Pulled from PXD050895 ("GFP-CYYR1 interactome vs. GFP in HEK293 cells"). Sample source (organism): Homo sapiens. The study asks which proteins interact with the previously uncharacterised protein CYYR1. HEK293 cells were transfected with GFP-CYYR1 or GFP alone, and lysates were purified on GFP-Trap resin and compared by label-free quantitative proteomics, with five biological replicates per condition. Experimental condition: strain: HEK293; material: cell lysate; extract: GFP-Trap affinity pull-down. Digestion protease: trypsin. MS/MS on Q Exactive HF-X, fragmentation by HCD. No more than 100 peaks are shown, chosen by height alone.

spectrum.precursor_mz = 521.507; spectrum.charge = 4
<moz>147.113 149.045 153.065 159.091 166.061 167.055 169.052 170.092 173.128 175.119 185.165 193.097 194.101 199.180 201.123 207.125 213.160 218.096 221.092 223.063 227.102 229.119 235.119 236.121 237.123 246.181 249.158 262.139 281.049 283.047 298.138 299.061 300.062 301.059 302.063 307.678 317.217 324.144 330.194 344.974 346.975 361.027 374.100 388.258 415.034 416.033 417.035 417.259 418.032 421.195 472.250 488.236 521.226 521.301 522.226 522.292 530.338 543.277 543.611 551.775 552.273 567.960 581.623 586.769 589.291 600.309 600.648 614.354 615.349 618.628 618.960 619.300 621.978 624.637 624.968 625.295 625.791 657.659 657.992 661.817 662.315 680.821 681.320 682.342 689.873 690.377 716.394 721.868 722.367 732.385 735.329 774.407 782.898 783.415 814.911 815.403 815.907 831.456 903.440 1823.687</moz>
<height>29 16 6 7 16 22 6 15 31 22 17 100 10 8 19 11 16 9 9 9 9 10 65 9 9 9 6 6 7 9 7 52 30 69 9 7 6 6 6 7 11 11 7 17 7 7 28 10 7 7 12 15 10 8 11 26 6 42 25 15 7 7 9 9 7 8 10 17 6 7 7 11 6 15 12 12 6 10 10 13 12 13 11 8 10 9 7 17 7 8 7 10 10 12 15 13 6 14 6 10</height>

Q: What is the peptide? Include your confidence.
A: GYPHWPARIDEM[+15.9949]PEAAVK
Chance of being right: 99%
Not ruled out: none

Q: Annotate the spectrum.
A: 147.113 y1, 246.181 y2, 317.217 y3, 388.258 y4, 614.354 y6, 307.678 y6++, 721.868 y13++, 814.911 y14++, 589.291 y15+++, 221.092 b2, 661.817 b11++, 735.329 b12++, 689.873 y13-CH4SO++, 193.097 a2, 298.138 PEA internal, 421.195 PHW internal, 159.091 imm(W), 194.101 a2 isotope, 662.315 b11++ isotope, 690.377 y13-CH4SO++ isotope, 722.367 y13++ isotope

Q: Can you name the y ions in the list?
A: y1, y2, y3, y4, y6, y13, y14 and y15.

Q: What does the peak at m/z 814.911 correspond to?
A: The ion observed at m/z 814.911 is y14++. It represents the last 14 residues (WPARIDEMPEAAVK), charge 2+.

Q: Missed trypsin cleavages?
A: 1 skipped, after R8.

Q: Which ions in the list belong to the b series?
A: b2, b11 and b12.